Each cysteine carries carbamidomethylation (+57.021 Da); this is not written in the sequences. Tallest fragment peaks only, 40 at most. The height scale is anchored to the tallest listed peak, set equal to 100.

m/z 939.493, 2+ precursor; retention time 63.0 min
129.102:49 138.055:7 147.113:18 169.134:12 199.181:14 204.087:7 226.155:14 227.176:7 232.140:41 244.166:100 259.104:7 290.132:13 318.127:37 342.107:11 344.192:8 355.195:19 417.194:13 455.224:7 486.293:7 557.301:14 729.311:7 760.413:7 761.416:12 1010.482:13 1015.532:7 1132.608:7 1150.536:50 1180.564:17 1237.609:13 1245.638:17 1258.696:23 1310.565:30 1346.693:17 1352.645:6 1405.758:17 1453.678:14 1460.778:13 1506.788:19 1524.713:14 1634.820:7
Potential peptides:
  GSGGLTFSETKDVLLEPK (confidence 0.90)
Matched intensity: 43%
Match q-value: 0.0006
Source protein: Uncharacterized protein (DPMN_036581, A0A9D4RNZ0)
Residues: 102-119
Protein's organism: Dreissena polymorpha
Neutral mass: 1876.971 Da
Peak assignments: y1 (147.113); y2 (244.166); y4 (486.293); y11 (1258.696); y12 (1405.758); b4 (259.104); b16 (1634.820); y1-H2O (129.102); y2-H2O (226.155); y3-H2O (355.195); b6-H2O (455.224); internal SET (318.127)

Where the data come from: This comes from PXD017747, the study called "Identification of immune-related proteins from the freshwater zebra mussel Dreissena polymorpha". Sample from Dreissena polymorpha. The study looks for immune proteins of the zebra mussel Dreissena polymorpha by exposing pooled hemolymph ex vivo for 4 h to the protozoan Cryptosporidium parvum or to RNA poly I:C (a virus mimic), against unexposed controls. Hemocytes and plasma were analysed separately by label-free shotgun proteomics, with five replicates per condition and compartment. Digested with trypsin. Data acquired on Q Exactive HF.